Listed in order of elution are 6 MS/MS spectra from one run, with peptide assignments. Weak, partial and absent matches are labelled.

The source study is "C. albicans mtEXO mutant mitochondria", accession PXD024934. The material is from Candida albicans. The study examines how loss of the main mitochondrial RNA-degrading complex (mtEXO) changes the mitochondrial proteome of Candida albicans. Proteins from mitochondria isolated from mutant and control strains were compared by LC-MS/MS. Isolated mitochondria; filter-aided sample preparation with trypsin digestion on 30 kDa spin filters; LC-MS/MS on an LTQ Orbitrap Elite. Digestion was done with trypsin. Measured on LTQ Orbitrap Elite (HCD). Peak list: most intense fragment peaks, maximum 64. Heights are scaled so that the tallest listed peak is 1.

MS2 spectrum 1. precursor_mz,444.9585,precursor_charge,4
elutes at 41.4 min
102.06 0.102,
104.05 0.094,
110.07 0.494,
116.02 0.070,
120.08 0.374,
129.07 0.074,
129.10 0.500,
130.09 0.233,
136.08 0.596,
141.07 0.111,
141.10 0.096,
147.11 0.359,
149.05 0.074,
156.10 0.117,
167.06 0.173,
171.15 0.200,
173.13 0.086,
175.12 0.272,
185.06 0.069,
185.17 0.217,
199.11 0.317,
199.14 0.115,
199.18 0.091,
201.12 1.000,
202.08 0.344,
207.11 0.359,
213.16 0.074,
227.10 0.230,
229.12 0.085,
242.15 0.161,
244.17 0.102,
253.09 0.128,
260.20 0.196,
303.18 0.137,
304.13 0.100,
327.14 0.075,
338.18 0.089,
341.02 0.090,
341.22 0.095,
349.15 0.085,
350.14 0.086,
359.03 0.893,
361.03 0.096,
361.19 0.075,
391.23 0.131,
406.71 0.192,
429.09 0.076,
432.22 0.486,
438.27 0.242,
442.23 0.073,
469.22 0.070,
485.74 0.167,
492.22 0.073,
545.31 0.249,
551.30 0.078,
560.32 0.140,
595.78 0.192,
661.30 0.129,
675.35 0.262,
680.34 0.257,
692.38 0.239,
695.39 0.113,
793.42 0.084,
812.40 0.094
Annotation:
ion	m/z
E immonium	102.06
M immonium	104.05
H immonium	110.07
Y immonium	136.08
y1	175.12
a2	201.12
b2	229.12
y3	303.18
y6++	338.18
y7++	406.71
y4	432.22
y8++	442.23
y9++	485.74
y5	560.32
y11++	595.78
y12++	661.30
y6	675.35
y7	812.40
Potential peptides:
* DIPEMGYSAHDKEGAR via the M+1 peak, 99%
Modified residues: none; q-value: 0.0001

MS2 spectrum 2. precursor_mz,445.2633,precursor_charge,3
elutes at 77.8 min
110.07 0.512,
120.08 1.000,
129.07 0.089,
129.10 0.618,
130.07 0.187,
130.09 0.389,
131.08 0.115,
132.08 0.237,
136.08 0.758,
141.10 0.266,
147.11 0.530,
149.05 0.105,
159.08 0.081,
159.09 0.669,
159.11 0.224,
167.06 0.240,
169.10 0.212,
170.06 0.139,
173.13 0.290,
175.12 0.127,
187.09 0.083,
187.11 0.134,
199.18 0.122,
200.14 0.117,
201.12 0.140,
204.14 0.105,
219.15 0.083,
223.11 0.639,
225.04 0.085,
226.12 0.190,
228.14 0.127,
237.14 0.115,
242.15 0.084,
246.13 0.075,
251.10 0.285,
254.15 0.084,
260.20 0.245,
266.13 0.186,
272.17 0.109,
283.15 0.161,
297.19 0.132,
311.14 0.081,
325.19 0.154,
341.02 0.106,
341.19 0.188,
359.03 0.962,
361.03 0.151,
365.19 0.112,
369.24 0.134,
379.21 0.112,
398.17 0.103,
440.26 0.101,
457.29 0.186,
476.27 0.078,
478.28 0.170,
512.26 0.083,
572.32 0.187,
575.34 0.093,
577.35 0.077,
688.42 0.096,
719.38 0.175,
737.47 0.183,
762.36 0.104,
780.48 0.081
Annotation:
ion	m/z
H immonium	110.07
F immonium	120.08
y1-H2O	129.10
y1-NH3	130.09
Y immonium	136.08
y1	147.11
a2	159.11
b2-H2O	169.10
b2	187.11
y2	260.20
int. VHQ	365.19
y6++	369.24
int. HQI	379.21
int. SYF	398.17
int. VHQI	478.28
int. FVHQ	512.26
y6	737.47
Potential peptides:
* VSYFVHQIVLK via the M+1 peak, 65%

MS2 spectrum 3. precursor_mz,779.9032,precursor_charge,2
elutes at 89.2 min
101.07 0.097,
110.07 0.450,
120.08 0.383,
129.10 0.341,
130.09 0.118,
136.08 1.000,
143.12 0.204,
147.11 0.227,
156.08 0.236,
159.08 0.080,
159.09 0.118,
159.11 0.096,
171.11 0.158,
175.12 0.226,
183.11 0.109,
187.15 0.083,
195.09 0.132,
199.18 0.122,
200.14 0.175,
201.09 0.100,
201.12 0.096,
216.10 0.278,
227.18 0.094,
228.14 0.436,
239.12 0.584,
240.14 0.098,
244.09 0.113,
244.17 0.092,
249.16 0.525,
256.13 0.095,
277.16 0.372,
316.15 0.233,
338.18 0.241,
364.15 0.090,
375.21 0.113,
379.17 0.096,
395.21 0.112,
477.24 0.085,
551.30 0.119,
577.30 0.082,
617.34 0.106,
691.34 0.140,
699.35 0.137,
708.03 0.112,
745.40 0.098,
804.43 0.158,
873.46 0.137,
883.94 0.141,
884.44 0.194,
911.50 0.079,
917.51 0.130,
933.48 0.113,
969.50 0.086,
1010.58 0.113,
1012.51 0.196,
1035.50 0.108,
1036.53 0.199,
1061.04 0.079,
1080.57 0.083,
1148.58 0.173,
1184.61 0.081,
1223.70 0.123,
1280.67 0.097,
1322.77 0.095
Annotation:
ion	m/z
y1-H2O	129.10
y1-NH3	130.09
Y immonium	136.08
y1	147.11
a2	249.16
b2	277.16
int. AEY	364.15
b4	477.24
y5	577.30
y6	691.34
y7	804.43
y8	917.51
y9	1080.57
Potential peptides:
* YLAEYLINNTNTK via the M+2 peak, 90%
Modified residues: none; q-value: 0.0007

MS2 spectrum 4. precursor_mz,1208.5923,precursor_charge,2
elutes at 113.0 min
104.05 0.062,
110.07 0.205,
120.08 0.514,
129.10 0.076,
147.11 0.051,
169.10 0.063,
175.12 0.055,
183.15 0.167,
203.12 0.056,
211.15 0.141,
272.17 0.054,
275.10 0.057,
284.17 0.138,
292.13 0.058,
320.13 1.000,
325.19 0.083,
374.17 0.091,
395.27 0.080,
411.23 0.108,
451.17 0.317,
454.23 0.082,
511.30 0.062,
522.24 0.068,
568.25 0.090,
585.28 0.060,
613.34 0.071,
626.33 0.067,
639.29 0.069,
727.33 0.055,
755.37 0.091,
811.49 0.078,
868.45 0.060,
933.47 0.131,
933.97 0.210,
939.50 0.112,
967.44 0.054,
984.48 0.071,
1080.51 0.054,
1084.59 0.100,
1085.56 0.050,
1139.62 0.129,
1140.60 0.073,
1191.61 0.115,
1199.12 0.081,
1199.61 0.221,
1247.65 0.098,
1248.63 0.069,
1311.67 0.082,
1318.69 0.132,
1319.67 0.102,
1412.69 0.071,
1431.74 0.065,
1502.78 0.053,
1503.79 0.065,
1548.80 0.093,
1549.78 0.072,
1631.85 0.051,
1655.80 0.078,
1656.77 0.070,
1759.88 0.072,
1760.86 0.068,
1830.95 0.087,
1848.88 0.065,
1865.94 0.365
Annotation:
ion	m/z
M immonium	104.05
H immonium	110.07
F immonium	120.08
y1-H2O	129.10
y1	147.11
int. PI-CO	183.15
int. PI	211.15
y2	284.17
a3	292.13
b3	320.13
int. PIN	325.19
b4	451.17
y4	511.30
y5	626.33
y6	755.37
y7	868.45
y17++	933.47
y17++ isotope	933.97
y8	939.50
y10	1139.62
y12	1311.67
y13	1412.69
y15	1655.80
y17	1865.94
Potential peptides:
* DGFMVPINETGDSIAIEDQVHK via the M+1 peak, 99%
Modified residues: none; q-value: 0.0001

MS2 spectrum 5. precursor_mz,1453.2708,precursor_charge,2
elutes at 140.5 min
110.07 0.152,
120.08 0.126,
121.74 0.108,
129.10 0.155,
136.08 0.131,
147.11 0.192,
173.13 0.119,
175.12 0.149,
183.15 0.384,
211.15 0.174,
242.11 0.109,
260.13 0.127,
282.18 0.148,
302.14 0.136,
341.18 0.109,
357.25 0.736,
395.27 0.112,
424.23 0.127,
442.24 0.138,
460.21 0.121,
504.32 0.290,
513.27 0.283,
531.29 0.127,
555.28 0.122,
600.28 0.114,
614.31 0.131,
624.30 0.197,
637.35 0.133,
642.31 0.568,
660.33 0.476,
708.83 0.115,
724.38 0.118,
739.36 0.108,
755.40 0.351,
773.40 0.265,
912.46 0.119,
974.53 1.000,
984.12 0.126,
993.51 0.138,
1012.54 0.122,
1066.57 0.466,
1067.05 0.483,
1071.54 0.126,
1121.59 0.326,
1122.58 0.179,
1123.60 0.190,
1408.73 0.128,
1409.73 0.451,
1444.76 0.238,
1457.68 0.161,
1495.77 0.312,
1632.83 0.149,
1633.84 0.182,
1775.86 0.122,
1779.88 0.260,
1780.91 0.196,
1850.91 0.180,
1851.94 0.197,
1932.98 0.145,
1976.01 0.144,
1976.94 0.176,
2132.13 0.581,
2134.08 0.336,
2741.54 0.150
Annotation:
ion	m/z
H immonium	110.07
F immonium	120.08
y1-H2O	129.10
y1	147.11
a2	173.13
int. IP-CO	183.15
int. IP	211.15
int. PSG	242.11
int. TGT	260.13
int. PLA	282.18
b4-H2O	341.18
y3	357.25
int. IPLA	395.27
b5-H2O	442.24
y4	504.32
b6-H2O	513.27
b6	531.29
int. PLAAFH	637.35
b7-H2O	642.31
b7	660.33
b8-H2O	755.40
b8	773.40
y9	974.53
y20++	1066.57
y10	1121.59
y13	1408.73
b14	1409.73
y14	1495.77
y15	1632.83
y15 isotope	1633.84
y16	1779.88
y20	2132.13
Potential peptides:
* SLTGTAEIPLAAFHSSTVFPSGTQFPIK via the M+1 peak, 90%
Modified residues: none; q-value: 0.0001

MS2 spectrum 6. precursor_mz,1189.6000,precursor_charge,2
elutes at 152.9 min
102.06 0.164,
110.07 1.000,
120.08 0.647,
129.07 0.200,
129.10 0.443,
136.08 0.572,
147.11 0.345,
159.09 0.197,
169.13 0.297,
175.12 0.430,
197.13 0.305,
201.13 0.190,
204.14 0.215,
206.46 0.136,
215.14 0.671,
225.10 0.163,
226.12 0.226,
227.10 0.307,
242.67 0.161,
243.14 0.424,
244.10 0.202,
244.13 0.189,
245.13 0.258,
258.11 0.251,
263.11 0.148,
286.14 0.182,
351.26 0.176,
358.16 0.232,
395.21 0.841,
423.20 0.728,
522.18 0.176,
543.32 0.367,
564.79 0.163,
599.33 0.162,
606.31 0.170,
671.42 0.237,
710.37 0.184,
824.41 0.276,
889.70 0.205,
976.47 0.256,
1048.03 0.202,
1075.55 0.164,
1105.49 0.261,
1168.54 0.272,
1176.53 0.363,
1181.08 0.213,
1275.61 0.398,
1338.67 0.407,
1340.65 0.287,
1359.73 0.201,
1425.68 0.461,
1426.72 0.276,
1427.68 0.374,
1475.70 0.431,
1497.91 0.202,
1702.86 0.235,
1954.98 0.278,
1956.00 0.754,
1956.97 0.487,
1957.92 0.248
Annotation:
ion	m/z
H immonium	110.07
F immonium	120.08
Y immonium	136.08
y1	175.12
b3	286.14
a4	395.21
b4	423.20
y6	710.37
y8	824.41
y11	1168.54
y13	1338.67
y14	1425.68
y19	1954.98
y19 isotope	1956.00
Potential peptides:
* GLDHPAFTLSGLC[Carbamidomethyl]AIGGIMGYAR via the M+1 peak, 90%
Modified residues: carbamidomethylation on C13; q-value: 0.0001